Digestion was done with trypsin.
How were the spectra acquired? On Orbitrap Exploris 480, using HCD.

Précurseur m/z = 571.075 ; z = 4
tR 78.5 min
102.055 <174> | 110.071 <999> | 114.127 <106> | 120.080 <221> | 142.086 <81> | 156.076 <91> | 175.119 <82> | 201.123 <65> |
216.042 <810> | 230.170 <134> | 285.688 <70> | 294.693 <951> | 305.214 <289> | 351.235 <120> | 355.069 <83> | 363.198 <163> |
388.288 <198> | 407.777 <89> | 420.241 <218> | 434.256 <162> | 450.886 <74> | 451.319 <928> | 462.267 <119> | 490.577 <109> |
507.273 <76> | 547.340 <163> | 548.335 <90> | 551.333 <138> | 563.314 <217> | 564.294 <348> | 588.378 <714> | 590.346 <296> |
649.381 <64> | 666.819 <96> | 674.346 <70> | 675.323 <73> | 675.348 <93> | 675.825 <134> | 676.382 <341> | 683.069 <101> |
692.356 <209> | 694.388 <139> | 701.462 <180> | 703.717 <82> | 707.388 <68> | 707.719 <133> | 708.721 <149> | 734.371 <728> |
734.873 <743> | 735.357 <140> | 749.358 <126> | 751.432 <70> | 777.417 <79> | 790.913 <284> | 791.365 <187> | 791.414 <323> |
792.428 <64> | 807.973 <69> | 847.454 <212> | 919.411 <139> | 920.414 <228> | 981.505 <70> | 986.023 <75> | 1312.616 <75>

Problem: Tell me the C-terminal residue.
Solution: K, that is, lysine.

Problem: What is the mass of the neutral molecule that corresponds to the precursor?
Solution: Applying (m/z − 1.00728) × 4 yields 2280.271 Da.

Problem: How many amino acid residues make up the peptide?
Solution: Peptide length = 11 residues.

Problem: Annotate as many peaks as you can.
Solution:
y(1)	451.32
y(2)	588.38
y(2)²⁺	294.69
y(3)	701.46
y(3)²⁺	351.24
y(4)²⁺	407.78
b(1)	420.24
b(2)	507.27
b(3)	564.29
b(5)	920.41
b(7)²⁺	734.37
b(8)²⁺	790.91
b(9)²⁺	847.45
internal-K(tmtpro)D	548.34
internal-Y(ph)K(tmtpro)D	791.37
H immonium	110.07
Y(ph) immonium	216.04
tag ion	305.21
b(7)²⁺+i	734.87
b(8)²⁺+i	791.41

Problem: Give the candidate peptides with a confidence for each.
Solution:
  (tmtpro)-DSGLY(ph)K(tmtpro)DLLHK(tmtpro) (firm, 99%)

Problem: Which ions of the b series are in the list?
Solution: b1, b2, b3, b5, b7, b8 and b9.

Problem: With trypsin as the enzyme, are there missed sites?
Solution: 1, C-terminal to K6.

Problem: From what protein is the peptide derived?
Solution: Sodium-dependent phosphate transporter 2 (SLC20A2, Q08357), residues 350 to 360.